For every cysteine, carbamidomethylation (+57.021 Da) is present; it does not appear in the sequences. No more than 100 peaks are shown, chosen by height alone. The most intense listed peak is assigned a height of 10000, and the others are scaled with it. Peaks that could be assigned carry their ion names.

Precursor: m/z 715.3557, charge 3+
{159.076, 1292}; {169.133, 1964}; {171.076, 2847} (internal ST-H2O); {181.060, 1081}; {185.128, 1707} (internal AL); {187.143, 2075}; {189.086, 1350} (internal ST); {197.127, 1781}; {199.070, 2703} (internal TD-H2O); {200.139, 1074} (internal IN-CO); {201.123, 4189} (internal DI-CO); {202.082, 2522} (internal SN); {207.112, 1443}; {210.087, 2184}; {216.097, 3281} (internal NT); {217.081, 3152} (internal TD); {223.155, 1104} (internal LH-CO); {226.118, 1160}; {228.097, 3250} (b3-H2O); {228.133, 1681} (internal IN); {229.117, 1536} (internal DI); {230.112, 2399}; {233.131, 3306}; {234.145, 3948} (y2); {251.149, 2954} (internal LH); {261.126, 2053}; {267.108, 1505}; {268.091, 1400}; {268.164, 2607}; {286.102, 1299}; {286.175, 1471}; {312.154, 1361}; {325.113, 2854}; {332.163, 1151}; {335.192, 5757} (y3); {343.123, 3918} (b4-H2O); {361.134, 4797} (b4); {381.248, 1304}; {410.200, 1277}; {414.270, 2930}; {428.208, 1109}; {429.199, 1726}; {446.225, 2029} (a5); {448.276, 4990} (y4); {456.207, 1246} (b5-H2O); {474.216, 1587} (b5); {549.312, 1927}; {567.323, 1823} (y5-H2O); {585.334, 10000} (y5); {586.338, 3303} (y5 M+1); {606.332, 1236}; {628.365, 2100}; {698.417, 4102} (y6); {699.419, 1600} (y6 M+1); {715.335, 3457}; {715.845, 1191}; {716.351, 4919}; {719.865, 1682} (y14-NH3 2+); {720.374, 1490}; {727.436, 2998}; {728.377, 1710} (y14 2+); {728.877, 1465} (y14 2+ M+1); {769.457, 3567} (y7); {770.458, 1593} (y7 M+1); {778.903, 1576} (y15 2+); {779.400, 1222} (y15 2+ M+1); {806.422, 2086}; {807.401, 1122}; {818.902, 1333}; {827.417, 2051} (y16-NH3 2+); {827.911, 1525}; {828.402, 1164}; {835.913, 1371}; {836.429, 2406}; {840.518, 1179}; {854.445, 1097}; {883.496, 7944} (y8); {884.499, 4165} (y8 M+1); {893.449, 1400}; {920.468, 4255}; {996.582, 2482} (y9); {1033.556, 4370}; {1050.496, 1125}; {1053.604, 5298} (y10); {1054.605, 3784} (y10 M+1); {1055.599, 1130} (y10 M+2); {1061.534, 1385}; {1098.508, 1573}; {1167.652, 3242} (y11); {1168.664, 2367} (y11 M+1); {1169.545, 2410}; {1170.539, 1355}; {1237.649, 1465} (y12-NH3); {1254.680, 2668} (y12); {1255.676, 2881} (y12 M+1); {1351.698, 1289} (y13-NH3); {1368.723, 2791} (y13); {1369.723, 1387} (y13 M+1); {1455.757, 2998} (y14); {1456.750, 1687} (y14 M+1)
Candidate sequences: {"GSTDINTSNSNGLNALHLTSK": "99%"}
PTMs: none
Calculated mass: 2143.0505 Da
Cleavages seen: 16 of 20
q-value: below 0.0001
Protein match: ANK (MEDL_67026, A0A8S3VL63)
Protein positions: 46-66
Protein's organism: Mytilus edulis
Residues the ladder does not order: G1-D4, S20-K21

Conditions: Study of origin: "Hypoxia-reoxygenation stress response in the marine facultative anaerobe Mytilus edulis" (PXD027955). Sample species: Mytilus edulis. Sample details: material: digestive gland mitochondria; extract: phosphoprotein enrichment; treatment: normoxic control. Protease: trypsin. The mass spectrometer used for acquisition was Q Exactive.